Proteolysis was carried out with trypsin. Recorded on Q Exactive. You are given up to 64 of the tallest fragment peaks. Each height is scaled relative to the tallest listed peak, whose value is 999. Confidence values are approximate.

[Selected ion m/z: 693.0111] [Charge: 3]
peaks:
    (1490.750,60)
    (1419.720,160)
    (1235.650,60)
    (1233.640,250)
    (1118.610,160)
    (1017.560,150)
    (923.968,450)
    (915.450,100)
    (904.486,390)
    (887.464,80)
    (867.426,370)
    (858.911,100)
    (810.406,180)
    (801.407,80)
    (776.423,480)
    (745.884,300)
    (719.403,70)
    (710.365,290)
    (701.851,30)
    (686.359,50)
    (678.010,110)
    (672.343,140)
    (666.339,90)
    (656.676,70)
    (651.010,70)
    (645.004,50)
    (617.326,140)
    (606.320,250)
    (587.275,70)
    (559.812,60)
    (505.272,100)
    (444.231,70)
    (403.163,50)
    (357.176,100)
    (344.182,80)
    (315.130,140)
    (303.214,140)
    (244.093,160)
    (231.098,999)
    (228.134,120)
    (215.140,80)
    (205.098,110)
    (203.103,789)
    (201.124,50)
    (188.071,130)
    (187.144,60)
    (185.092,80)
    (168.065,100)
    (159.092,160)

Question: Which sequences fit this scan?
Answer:
1. TELNEAWDTLQGLTSDRK - almost certain, 99%

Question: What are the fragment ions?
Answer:
159.092,immonium W
187.144,internal-TL-CO
203.103,a2
215.140,internal-TL
228.134,internal-LN
231.098,b2
244.093,internal-NE
303.214,y2
315.130,internal-NEA
344.182,b3
357.176,internal-ELN
403.163,internal-WDT
444.231,y8-NH3²⁺
505.272,y4
559.812,y10²⁺
606.320,y5
617.326,y11²⁺
701.851,y12-NH3²⁺
710.365,y12²⁺
719.403,y6
745.884,y13²⁺
776.423,y7
801.407,y14-H2O²⁺
810.406,y14²⁺
858.911,y15-NH3²⁺
867.426,y15²⁺
887.464,y8-NH3
904.486,y8
915.450,y16-NH3²⁺
923.968,y16²⁺
1017.560,y9
1118.610,y10
1233.640,y11
1419.720,y12
1490.750,y13

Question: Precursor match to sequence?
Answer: Theoretical m/z = 693.0114, thus error = -0.4 ppm.

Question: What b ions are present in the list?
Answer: b2 and b3.

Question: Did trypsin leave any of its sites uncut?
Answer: Yes, 1; the enzyme did not cut after R17.

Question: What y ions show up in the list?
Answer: y2, y4, y5, y6, y7, y8, y9, y10, y11, y12, y13, y14, y15 and y16.